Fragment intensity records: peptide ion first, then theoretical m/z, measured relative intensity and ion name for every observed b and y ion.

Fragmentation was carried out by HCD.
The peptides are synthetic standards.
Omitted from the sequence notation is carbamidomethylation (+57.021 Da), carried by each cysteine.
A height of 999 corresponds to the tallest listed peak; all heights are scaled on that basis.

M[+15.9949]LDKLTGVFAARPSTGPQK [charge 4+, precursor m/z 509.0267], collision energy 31
580.315|999 = y(11)++; 506.780|594 = y(10)++;
471.262|236 = y(9)++; 658.359|227 = y(13)++;
775.402|141 = b(7); 387.212|125 = y(11)+++;
708.883|100 = y(14)++; 708.887|100 = b(13)++;
147.113|90 = y(1); 629.849|72 = y(12)++;
714.378|58 = y(7); 765.425|53 = y(15)++;
874.470|50 = b(8); 617.325|48 = y(6);
617.333|48 = b(5); 261.127|39 = b(2);
591.660|39 = y(17)+++; 388.205|31 = b(7)++;
629.355|30 = y(18)+++; 504.249|28 = b(4);
429.246|28 = y(4); 372.224|27 = y(3);
376.154|24 = b(3); 718.380|17 = b(6);
437.739|15 = b(8)++; 435.743|13 = y(8)++;
530.293|11 = y(5); 359.694|11 = b(6)++;
941.516|10 = y(9); 1159.622|9 = y(11);
831.438|8 = b(16)++; 582.310|8 = b(11)++;
357.693|8 = y(7)++; 1012.553|7 = y(10);
420.235|6 = y(12)+++; 511.273|6 = b(9)++;
338.189|5 = y(10)+++

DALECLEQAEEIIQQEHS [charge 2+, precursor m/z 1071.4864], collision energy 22
741.353|999 = y(6); 628.269|877 = y(5);
983.479|653 = y(8); 1183.559|612 = y(10);
854.437|572 = y(7); 1030.451|554 = b(9);
500.210|545 = y(4); 1112.522|541 = y(9);
959.414|450 = b(8); 921.912|429 = y(15)++;
857.391|390 = y(14)++; 702.313|374 = b(6);
831.355|366 = b(7); 1311.618|312 = y(11);
1401.620|297 = b(12); 372.151|272 = y(3);
1288.536|271 = b(11); 429.198|240 = b(4);
300.155|240 = b(3); 1159.494|238 = b(10);
978.454|225 = y(16)++; 243.109|212 = y(2);
589.229|179 = b(5)

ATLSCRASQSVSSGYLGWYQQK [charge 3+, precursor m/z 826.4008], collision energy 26
809.394|999 = y(6); 1316.627|486 = y(11);
922.478|430 = y(7); 1142.563|300 = y(9);
566.293|295 = y(4); 1161.568|270 = b(11);
1229.595|249 = y(10); 752.373|190 = y(5);
531.753|164 = b(10)++; 1062.500|158 = b(10);
975.468|156 = b(9); 1085.542|133 = y(8);
1096.513|110 = y(19)++; 1392.654|106 = b(14);
696.830|96 = b(14)++; 403.230|91 = y(3);
624.804|85 = b(12)++; 778.362|84 = b(15)++;
1248.600|81 = b(12); 581.288|76 = b(11)++;
834.904|70 = b(16)++; 658.817|70 = y(11)++;
1153.055|69 = y(20)++; 173.092|65 = b(2);
275.171|63 = y(2); 863.415|61 = b(17)++;
147.113|60 = y(1); 1555.717|56 = b(15);
847.409|48 = b(8); 543.274|47 = y(8)++;
1052.997|47 = y(18)++; 689.340|45 = b(6);
461.743|44 = y(7)++; 373.208|38 = b(4);
1415.695|36 = y(12); 488.237|35 = b(9)++;
1725.823|32 = b(17); 1203.579|29 = y(21)++;
956.455|29 = b(18)++

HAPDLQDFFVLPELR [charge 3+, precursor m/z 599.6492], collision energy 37
514.298|999 = y(4); 726.451|670 = y(6);
627.382|599 = y(5); 777.353|579 = b(7);
288.203|512 = y(2); 873.519|373 = y(7);
209.103|308 = b(2); 421.183|308 = b(4);
175.119|299 = y(1); 534.267|275 = b(5);
924.421|261 = b(8); 257.653|160 = y(4)++;
1071.489|147 = b(9); 662.326|105 = b(6);
417.246|88 = y(3); 389.180|83 = b(7)++;
331.666|67 = b(6)++; 1135.615|60 = y(9);
1020.588|53 = y(8); 1170.558|51 = b(10);
267.637|41 = b(5)++; 209.126|21 = y(3)++

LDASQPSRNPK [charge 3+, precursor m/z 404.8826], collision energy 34
698.394|999 = y(6); 550.278|250 = y(10)++;
492.765|199 = y(9)++; 349.701|186 = y(6)++;
244.166|134 = y(2); 457.246|123 = y(8)++;
229.118|97 = b(2); 147.113|82 = y(1);
601.342|66 = y(5)

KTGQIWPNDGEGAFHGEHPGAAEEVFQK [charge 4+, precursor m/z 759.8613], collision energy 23
538.275|999 = y(10)++; 775.017|545 = y(22)+++;
981.448|480 = b(18)++; 714.393|447 = b(6);
905.929|389 = y(17)++; 604.288|318 = y(17)+++;
768.365|268 = y(14)++; 528.314|259 = b(5);
751.357|219 = b(14)++; 666.310|216 = y(19)+++;
970.450|193 = y(18)++; 841.900|190 = y(15)++;
837.044|185 = y(23)+++; 921.425|167 = b(26)+++;
699.836|165 = y(13)++; 839.379|161 = b(24)+++;
147.113|160 = y(1); 872.402|158 = b(25)+++;
998.961|153 = y(19)++; 705.993|130 = b(20)+++;
561.602|126 = y(15)+++; 729.672|117 = b(21)+++;
912.919|100 = b(17)++; 1056.474|97 = y(20)++;
650.351|92 = y(5); 753.351|90 = b(22)+++;
275.171|89 = y(2); 1075.542|85 = y(10);
1040.516|82 = b(9); 1162.022|81 = y(22)++;
677.823|76 = b(13)++; 1113.496|72 = y(21)++;
877.418|71 = y(16)++; 978.489|67 = y(9);
422.240|63 = y(3); 779.393|62 = y(6);
549.272|55 = b(10)++; 796.365|49 = b(23)+++;
970.114|49 = y(27)+++; 512.579|48 = y(14)+++;
613.794|46 = b(11)++; 654.634|45 = b(18)+++;
585.281|45 = y(16)+++; 521.308|45 = y(4);
1097.537|44 = b(10); 1501.707|44 = b(14);
704.652|43 = y(20)+++; 642.304|43 = b(12)++;
647.303|40 = y(18)+++; 850.430|40 = y(7);
686.985|37 = b(19)+++; 819.887|37 = b(15)++;
230.150|36 = b(2); 925.489|33 = b(8);
261.158|33 = y(4)++; 1226.580|32 = b(11)

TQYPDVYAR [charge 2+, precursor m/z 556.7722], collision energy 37
720.367|999 = y(6); 230.114|950 = b(2);
508.288|631 = y(4); 883.431|502 = y(7);
623.315|190 = y(5); 175.119|163 = y(1);
360.687|153 = y(6)++; 312.161|139 = y(5)++;
409.219|82 = y(3); 393.177|43 = b(3);
246.156|41 = y(2); 442.219|11 = y(7)++;
1011.489|6 = y(8)

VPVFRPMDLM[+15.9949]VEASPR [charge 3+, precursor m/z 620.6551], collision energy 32
559.283|999 = y(5); 832.418|994 = y(14)++;
782.884|963 = y(13)++; 658.352|938 = y(6);
430.241|721 = y(4); 880.945|711 = y(15)++;
197.128|520 = b(2); 843.423|346 = b(15)++;
751.381|287 = b(13)++; 601.807|179 = b(10)++;
359.204|154 = y(3); 942.487|134 = b(8);
517.253|132 = y(9)++; 272.172|119 = y(2);
175.119|118 = y(1); 918.471|112 = y(8);
805.387|111 = y(7); 1055.571|93 = b(9);
471.747|92 = b(8)++; 709.350|89 = y(12)++;
403.197|77 = y(7)++; 528.289|74 = b(9)++;
631.299|62 = y(11)++; 180.106|61 = y(3)++;
1202.606|60 = b(10); 329.680|45 = y(6)++;
296.197|43 = b(3); 1261.592|39 = y(11);
459.739|26 = y(8)++

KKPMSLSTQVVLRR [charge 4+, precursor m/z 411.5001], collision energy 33
479.793|999 = y(8)++; 129.102|313 = b(2)++;
175.119|296 = y(1); 436.277|283 = y(7)++;
536.335|173 = y(9)++; 579.851|161 = y(10)++;
385.753|143 = y(6)++; 321.724|60 = y(5)++;
572.323|33 = b(5); 645.372|29 = y(11)++;
462.934|26 = y(12)+++; 257.197|23 = b(2);
444.304|23 = y(3); 543.373|22 = y(4);
693.898|22 = y(12)++; 485.290|19 = b(4);
331.220|15 = y(2); 272.190|13 = y(4)++;
642.441|12 = y(5); 291.187|11 = y(7)+++;
550.810|10 = b(10)++; 505.633|10 = y(13)+++;
685.407|10 = b(6); 343.207|8 = b(6)++;
354.250|6 = b(3); 770.500|6 = y(6);
501.276|5 = b(9)++; 222.656|4 = y(3)++

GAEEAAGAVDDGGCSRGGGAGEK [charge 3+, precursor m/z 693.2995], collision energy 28
775.337|999 = y(17)++; 810.855|733 = y(18)++;
846.374|502 = y(19)++; 711.307|322 = y(15)++;
910.895|236 = y(20)++; 746.826|220 = y(16)++;
661.773|216 = y(14)++; 529.225|133 = b(6);
258.108|125 = b(3); 458.188|117 = b(5);
129.066|94 = b(2); 387.151|90 = b(4);
604.260|85 = y(13)++; 546.746|84 = y(12)++;
975.416|59 = y(21)++; 586.247|42 = b(7);
657.284|41 = b(8); 147.113|19 = y(1)

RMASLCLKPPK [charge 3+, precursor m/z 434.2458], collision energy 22
559.302|999 = b(5); 341.218|905 = y(3);
577.812|751 = b(10)++; 446.218|744 = b(4);
529.286|651 = b(9)++; 582.397|473 = y(5);
742.428|396 = y(6); 147.113|370 = y(1);
832.417|360 = b(7); 469.313|337 = y(4);
719.333|313 = b(6); 371.718|309 = y(6)++;
428.260|271 = y(7)++; 360.170|154 = b(6)++;
480.760|129 = b(8)++; 244.166|101 = y(2);
291.702|91 = y(5)++; 960.512|78 = b(8);
280.155|72 = b(5)++; 359.186|66 = b(3);
416.712|44 = b(7)++; 572.815|29 = y(10)++;
235.160|28 = y(4)++; 171.113|25 = y(3)++;
471.776|22 = y(8)++; 223.613|18 = b(4)++;
288.149|18 = b(2); 855.512|18 = y(7)

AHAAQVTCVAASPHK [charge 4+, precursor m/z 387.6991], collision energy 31
610.331|999 = y(6); 209.103|889 = b(2);
381.224|726 = y(3); 280.140|707 = b(3);
479.236|680 = b(5); 351.178|526 = b(4);
709.399|426 = y(7); 539.294|361 = y(5);
284.172|315 = y(2); 468.257|197 = y(4);
578.305|184 = b(6); 147.113|109 = y(1);
435.219|100 = y(8)++; 305.669|76 = y(6)++;
240.122|68 = b(5)++; 869.430|58 = y(8)

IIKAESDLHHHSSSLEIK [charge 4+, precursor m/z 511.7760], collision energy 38
260.197|999 = y(2); 147.113|942 = y(1);
900.479|385 = y(8); 763.420|360 = y(7);
845.413|247 = y(15)++; 745.373|208 = y(13)++;
676.388|171 = y(6); 644.338|169 = y(17)+++;
644.344|169 = y(11)++; 519.272|167 = y(9)++;
1037.537|167 = y(9); 587.802|154 = y(10)++;
227.175|148 = b(2); 701.857|138 = y(12)++;
450.743|122 = y(8)++; 589.356|114 = y(5);
389.239|103 = y(3); 426.307|84 = b(4);
606.643|46 = y(16)+++; 502.324|44 = y(4);
809.895|39 = y(14)++; 757.409|39 = b(7);
771.887|35 = b(14)++

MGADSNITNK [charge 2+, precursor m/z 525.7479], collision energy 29
919.448|999 = y(9); 791.389|654 = y(7);
261.156|426 = y(2); 189.069|405 = b(2);
862.427|314 = y(8); 362.203|298 = y(3);
676.362|256 = y(6); 260.106|159 = b(3);
147.113|124 = y(1); 475.287|103 = y(4);
589.330|88 = y(5); 375.133|87 = b(4);
431.717|21 = y(8)++; 576.208|15 = b(6);
396.198|14 = y(7)++; 689.292|13 = b(7);
460.228|13 = y(9)++